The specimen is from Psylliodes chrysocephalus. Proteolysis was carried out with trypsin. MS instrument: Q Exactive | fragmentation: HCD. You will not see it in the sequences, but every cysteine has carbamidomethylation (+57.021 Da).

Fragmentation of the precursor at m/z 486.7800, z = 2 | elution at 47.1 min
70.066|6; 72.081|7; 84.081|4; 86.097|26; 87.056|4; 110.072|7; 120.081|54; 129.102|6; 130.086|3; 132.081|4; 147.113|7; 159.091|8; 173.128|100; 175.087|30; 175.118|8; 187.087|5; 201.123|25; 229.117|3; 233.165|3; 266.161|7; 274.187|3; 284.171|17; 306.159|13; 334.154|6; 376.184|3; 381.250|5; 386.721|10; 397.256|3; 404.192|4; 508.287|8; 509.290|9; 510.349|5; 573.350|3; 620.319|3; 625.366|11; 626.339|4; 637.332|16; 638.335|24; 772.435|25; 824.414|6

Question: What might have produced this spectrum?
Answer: {"SLFDLIHK": "confident"}

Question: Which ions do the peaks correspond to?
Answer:
173.128 a2
120.081 imm. F
86.097 imm. L/I
201.123 b2
772.435 y6
284.171 y2
625.366 y5
386.721 y6++
110.072 imm. H
266.161 y2-H2O
147.113 y1
129.102 y1-H2O
84.081 imm. K-NH3
130.086 y1-NH3
397.256 y3
376.184 internal LFD
229.117 internal DL

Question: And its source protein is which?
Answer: Integral membrane protein 2 (PSYICH_LOCUS13968, A0A9P0D4M8), residues 221 to 228.

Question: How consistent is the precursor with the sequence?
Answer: Theoretical m/z = 486.7793, thus error = +1.5 ppm.

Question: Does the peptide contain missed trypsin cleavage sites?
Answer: None present.

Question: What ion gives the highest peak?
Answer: The m/z 173.128 peak is a2, meaning the first 2 residues (SL), charge 1+, minus CO.